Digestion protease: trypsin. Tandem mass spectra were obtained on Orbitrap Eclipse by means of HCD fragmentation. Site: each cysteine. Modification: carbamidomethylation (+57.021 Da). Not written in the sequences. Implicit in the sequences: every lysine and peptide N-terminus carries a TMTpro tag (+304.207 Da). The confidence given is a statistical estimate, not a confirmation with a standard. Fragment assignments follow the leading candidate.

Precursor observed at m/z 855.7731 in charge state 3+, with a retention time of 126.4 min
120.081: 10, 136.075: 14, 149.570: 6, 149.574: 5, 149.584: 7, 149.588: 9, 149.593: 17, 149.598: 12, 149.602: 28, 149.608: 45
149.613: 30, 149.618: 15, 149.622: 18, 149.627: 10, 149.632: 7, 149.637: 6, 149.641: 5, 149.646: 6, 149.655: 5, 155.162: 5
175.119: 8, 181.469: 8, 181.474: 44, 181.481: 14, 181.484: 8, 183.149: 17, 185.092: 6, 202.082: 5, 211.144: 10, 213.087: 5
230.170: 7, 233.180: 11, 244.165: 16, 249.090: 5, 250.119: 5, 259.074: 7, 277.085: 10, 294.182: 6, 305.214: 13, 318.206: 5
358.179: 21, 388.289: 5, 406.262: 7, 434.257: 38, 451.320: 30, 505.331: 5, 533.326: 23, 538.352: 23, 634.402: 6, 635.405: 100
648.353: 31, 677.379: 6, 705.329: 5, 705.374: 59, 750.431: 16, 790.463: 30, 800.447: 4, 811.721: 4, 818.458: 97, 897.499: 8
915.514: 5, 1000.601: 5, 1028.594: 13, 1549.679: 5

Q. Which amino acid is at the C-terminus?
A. Lysine, written K.

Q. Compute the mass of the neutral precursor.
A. Take the m/z, subtract 1.00728, multiply what remains by 3, and you get 2564.297 Da.

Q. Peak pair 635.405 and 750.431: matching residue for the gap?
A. Observed difference: 115.026. Matching residue: aspartate (D). Residue mass: 115.027.

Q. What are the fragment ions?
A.
635.405 y3
818.458 b5
705.374 b4
434.257 b1
648.353 b3
790.463 a5
451.320 y1
533.326 b2
538.352 y2
358.179 PIM[Oxidation] internal
183.149 LP-CO internal
750.431 y4
136.075 immonium Y
1028.594 b7
305.214 whole tag
277.085 M[Oxidation]E internal
120.081 immonium F
211.144 LP internal
897.499 y5
259.074 M[Oxidation]E-H2O internal
406.262 a1
185.092 PS internal
677.379 a4
202.082 SN internal
249.090 M[Oxidation]E-CO internal
213.087 DP internal
915.514 b6
505.331 a2
1000.601 a7
318.206 y3++
800.447 b5-H2O

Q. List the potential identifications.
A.
1) EVN[Deamidated]GLPIM[Oxidation]ESNYFDPSK | high

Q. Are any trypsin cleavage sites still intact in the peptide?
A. No missed cleavages.